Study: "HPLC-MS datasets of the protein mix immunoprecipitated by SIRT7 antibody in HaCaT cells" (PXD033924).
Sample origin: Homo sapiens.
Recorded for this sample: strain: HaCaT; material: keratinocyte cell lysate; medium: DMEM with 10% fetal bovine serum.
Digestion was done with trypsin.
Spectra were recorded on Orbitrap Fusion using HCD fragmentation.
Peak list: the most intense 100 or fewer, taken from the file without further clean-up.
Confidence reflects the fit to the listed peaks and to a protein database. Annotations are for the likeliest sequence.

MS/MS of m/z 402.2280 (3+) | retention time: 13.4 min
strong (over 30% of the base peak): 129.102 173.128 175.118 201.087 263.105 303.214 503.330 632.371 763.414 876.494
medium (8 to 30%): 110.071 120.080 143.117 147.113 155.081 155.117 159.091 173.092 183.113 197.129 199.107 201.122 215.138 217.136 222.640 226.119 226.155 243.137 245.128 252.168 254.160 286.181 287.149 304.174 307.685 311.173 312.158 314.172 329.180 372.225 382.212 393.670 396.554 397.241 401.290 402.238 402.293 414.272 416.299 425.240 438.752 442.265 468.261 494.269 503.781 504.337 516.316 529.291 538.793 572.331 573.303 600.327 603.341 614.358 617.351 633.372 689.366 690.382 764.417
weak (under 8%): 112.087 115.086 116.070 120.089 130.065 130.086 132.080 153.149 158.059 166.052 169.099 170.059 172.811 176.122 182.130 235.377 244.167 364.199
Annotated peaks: 175.118: y1 | 303.214: y2 | 416.299: y3 | 503.330: y4 | 252.168: y4++ | 632.371: y5 | 763.414: y6 | 382.212: y6++ | 876.494: y7 | 438.752: y7++ | 538.793: y9++ | 329.180: b3 | 442.265: b4 | 573.303: b5 | 614.358: y5-H2O | 307.685: y5-H2O++ | 494.269: y8-H2O++ | 182.130: b2-H2O | 183.113: b2-NH3 | 311.173: b3-H2O | 312.158: b3-NH3 | 425.240: b4-NH3 | 414.272: a4 | 396.554: parent-NH3+++ | 173.092: int AE-CO | 173.128: int SI-CO | 201.087: int AE | 201.122: int SI | 314.172: int AEI | 112.087: imm R-NH3 | 176.122: y1 M+1 | 504.337: y4 M+1 | 633.372: y5 M+1 | 764.417: y6 M+1
Match: KAEIMESIKR
Probability correct: 99%
Modifications: none; Formula: C51H93N15O16S; Monoisotopic mass: 1203.6645 Da; Precursor error: -2.0 ppm; Intensity explained: 54%; Bonds covered: 8 of 9; From protein: Structural maintenance of chromosomes protein 1A (SMC1A, Q14683); Residues: 500-509; Organism: Homo sapiens; Neutral mass: 1203.662 Da; Residues the ladder does not order: A2-E3